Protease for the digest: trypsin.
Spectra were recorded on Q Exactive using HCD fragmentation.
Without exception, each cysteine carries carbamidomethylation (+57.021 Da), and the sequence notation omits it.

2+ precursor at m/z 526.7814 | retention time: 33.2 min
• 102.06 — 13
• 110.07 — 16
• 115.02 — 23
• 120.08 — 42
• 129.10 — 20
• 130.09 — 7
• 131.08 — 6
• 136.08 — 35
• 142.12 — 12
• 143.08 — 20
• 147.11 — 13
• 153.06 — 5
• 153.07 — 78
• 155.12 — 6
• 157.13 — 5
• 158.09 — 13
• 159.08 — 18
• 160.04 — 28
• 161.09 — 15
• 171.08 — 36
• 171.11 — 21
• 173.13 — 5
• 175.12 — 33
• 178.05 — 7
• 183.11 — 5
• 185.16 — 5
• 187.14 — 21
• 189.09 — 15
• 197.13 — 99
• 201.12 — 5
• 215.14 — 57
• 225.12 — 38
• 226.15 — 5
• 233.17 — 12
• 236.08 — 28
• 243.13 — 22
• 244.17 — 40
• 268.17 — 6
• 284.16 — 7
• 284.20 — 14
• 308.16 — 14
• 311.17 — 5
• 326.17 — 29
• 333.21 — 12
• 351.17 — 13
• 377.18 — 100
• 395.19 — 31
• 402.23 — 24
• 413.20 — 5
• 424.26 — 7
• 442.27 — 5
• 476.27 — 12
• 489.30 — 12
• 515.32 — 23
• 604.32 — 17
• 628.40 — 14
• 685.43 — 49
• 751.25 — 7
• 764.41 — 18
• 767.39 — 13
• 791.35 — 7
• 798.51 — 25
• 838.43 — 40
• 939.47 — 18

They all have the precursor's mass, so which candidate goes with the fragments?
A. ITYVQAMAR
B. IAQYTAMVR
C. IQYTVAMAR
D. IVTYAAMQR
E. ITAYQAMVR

E.

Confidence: 99%
Ion assignments: b2-H2O 197.13, b2 215.14, y7 838.43, immonium Y 136.08, y1 175.12, a2 187.14, y8 939.47, y5 604.32, y6 767.39, y1-NH3 158.09, y4 476.27, b3-H2O 268.17